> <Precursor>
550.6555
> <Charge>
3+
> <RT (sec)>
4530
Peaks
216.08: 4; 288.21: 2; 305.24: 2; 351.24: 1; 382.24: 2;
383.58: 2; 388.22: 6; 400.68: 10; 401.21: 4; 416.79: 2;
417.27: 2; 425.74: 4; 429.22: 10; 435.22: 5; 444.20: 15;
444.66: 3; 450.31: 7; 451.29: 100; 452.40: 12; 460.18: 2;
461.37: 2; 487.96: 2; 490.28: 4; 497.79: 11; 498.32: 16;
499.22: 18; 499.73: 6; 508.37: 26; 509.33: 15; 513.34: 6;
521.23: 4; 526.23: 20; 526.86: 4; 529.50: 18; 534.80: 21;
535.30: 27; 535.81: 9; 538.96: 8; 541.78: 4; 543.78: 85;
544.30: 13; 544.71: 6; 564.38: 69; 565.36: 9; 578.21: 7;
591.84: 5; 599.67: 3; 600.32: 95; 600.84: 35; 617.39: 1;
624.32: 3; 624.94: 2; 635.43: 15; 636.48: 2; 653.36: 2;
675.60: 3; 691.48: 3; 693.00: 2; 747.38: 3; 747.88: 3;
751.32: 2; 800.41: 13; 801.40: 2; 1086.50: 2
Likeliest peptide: (+304.21)-GFSGFSQALK(+304.21)
Est. probability: 99%
Modifications: a TMTpro tag on the N-terminus and a TMTpro tag on K10
Chemical formula: C64[13C]14H122N14[15N]4O20
Theoretical neutral mass: 1648.9434 Da
Precursor error: +0.8 ppm
Explained intensity: 64%
Cleavages seen: 6 of 9
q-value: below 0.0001
Species: Streptomyces formicae
Observed mass: 1648.945 Da
Residues whose order the peaks leave open: G1-G4
Fragment matches: 451.29 -> y1, 564.38 -> y2, 635.43 -> y3, 382.24 -> y4++, 425.74 -> y5++, 653.36 -> b4, 800.41 -> b5, 400.68 -> b5++, 444.20 -> b6++, 508.37 -> b7++, 1086.50 -> b8, 543.78 -> b8++, 600.32 -> b9++, 490.28 -> y6-H2O++, 435.22 -> b6-H2O++, 534.80 -> b8-H2O++, 499.22 -> y6++ or b7-H2O++, 452.40 -> y1 isotope, 565.36 -> y2 isotope, 636.48 -> y3 isotope, 801.40 -> b5 isotope

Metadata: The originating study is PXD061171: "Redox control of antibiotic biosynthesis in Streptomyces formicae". Taxon: Streptomyces formicae. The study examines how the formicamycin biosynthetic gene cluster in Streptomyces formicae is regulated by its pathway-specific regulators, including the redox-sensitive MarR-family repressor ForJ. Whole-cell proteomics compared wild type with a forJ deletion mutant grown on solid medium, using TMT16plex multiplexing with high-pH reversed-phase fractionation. Experimental condition: material: whole-cell biomass; medium: SFM agar; time: 5 days growth. enzyme=trypsin. The peptide ions were fragmented by CID; the mass spectrometer was Orbitrap Eclipse. Low-resolution MS/MS; allow 0.5 m/z on fragment masses.